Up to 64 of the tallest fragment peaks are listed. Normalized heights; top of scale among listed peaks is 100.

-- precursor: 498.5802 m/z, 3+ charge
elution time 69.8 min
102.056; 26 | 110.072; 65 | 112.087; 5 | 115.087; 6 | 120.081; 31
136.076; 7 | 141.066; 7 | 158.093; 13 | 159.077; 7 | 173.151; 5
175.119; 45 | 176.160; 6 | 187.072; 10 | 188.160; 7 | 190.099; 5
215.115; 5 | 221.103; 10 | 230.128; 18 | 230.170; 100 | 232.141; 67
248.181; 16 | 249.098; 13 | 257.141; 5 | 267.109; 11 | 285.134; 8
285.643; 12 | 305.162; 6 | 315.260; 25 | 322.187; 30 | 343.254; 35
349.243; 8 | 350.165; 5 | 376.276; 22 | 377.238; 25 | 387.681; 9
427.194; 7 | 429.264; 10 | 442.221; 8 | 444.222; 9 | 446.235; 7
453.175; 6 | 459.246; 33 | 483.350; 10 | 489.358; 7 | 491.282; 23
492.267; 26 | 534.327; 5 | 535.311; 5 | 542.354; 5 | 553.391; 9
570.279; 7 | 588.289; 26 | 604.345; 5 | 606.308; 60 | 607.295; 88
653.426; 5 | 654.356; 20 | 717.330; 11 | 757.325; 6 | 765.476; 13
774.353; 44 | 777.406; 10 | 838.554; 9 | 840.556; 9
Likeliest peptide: [+229.1629]-FN[+0.9840]DLGEEHFR
Match probability: 0.95
Formula: C64[13C]4H97N16[15N]O21
Monoisotopic mass: 1492.7149 Da
Bonds covered: 9 of 9
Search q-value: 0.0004
Taxon: Felis catus
Measured neutral mass: 1492.719 Da
Residues the ladder does not order: none
Peak identities: 102.056 -> immonium E, 110.072 -> immonium H, 112.087 -> immonium R-17, 120.081 -> immonium F, 158.093 -> y1-17, 159.077 -> internal GE-28, 175.119 -> y1, 187.072 -> internal GE, 230.128 -> y3^2, 230.170 -> tag ion, 249.098 -> internal EH-18, 257.141 -> internal HF-28, 267.109 -> internal EH, 285.134 -> internal HF, 285.643 -> y4-18^2, 305.162 -> y2-17, 322.187 -> y2, 349.243 -> a1, 350.165 -> y5-18^2, 377.238 -> b1, 387.681 -> y6^2, 442.221 -> y3-17, 444.222 -> y7^2, 453.175 -> internal GEEH, 459.246 -> y3, 492.267 -> b2, 570.279 -> y4-18, 588.289 -> y4, 607.295 -> b3, 717.330 -> y5, 757.325 -> y6-17, 774.353 -> y6, 777.406 -> b5

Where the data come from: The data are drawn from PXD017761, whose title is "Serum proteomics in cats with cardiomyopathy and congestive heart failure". Sample: Felis catus. Sample details: material: serum. Digestion was done with trypsin. Spectra from Q Exactive.